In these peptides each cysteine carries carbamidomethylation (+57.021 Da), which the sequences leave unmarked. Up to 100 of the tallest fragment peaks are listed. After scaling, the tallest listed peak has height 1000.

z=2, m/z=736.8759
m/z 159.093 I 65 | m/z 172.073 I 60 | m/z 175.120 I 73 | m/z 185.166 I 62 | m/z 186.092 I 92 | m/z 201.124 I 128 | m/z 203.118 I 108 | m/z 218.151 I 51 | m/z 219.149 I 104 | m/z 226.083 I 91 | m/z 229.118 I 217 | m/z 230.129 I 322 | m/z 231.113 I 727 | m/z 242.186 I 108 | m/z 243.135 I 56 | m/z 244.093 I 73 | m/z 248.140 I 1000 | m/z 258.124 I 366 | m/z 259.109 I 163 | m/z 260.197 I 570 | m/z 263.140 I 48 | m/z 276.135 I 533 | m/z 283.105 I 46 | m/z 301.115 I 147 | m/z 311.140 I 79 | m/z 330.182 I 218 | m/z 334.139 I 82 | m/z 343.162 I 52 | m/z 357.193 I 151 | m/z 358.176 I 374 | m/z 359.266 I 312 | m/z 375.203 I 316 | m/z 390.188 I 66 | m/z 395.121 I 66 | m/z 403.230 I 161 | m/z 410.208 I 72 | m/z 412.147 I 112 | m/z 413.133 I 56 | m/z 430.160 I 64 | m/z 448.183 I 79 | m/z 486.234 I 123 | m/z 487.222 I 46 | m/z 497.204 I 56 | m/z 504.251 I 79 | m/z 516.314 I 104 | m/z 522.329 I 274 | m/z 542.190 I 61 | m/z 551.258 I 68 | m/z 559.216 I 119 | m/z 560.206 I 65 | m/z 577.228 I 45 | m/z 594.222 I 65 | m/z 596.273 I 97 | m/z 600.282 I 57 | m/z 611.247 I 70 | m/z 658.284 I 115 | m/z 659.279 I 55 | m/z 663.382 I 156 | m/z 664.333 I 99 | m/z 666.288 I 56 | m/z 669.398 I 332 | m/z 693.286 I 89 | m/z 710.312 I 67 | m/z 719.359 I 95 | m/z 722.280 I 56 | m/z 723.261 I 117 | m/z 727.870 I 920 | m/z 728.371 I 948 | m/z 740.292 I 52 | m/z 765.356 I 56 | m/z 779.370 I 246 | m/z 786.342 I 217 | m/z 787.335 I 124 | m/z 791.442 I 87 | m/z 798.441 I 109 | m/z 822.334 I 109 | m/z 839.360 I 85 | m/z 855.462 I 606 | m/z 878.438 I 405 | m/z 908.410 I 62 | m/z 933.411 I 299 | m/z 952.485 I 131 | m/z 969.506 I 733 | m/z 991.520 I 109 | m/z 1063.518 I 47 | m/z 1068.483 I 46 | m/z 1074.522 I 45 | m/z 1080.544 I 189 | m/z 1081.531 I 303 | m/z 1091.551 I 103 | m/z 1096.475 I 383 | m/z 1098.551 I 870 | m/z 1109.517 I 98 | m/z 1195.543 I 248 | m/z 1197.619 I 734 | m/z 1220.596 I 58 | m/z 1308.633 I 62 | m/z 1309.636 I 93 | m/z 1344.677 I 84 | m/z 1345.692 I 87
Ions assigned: y2 +LK 260.197 | y3 +V 359.266 | y4 +Y 522.329 | y5 +F 669.398 | y6 +E 798.441 | y7 +G 855.462 | y8 +N 969.506 | y9 +E 1098.551 | y10 +V 1197.619 | y11 +F 1344.677 | b2 +QF 276.135 | b3 +V 375.203 | b4 +E 504.251 | y2-H2O 242.186 | y8-NH3 952.485 | y9-H2O 1080.544 | y9-NH3 1081.531 | y11-NH3 2+ 664.333 | b2-H2O 258.124 | b2-NH3 259.109 | b3-H2O 357.193 | b3-NH3 358.176 | b4-H2O 486.234 | b4-NH3 487.222 | b5-H2O 600.282 | b6-NH3 658.284 | b7-H2O 786.342 | b8-H2O 933.411 | b9-H2O 1096.475 | b10-H2O 1195.543 | b11-H2O 1308.633 | a2 248.140 | p-H2O 2+ 727.870 | NG internal 172.073 | VE-CO internal 201.124 | EN-H2O internal 226.083 | VE internal 229.118 | EN internal 244.093 | YV internal 263.140 | ENG-H2O internal 283.105 | ENG internal 301.115 | FY internal 311.140 | GEF internal 334.139 | VEN internal 343.162 | FYV internal 410.208 | ENGE internal 430.160 | NGEF internal 448.183 | GEFY internal 497.204 | p-H2O 2+ isotope 728.371 | b11-H2O isotope 1309.636 | y11 isotope 1345.692
Putative peptide: QFVENGEFYVLK
Conf.: confident
Modified residues: none
Formula: C70H101N15O20
Theoretical neutral mass: 1471.7347 Da
Precursor error: +1.7 ppm
Explained intensity: 71%
Bonds covered: 10 of 11
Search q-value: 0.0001
Neutral mass: 1471.737 Da
Probable second peptide in the scan: LGEHNIDVLEGNEQFINAAK, 3+, precursor 737.71. Ions: y2 218.151 | y4 403.230 | y5 516.314 | b5 551.258 | y6 663.382 | b7 779.370 | y7 791.442 | b8 878.438 | b9 991.520 | y10 1091.551 | y11 1220.596

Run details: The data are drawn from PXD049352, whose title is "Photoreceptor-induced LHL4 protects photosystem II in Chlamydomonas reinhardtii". The sample originates from Chlamydomonas reinhardtii. Mildly lysed cells crosslinked with DMTMM, thylakoids purified and separated by BN-PAGE; LHL4 bands excised, re-crosslinked, in-gel digested; 180 min LC gradient, Orbitrap Exploris 480, stepped HCD, charge 3-8. The proteins were cleaved with trypsin. The instrument used was Orbitrap Exploris 480.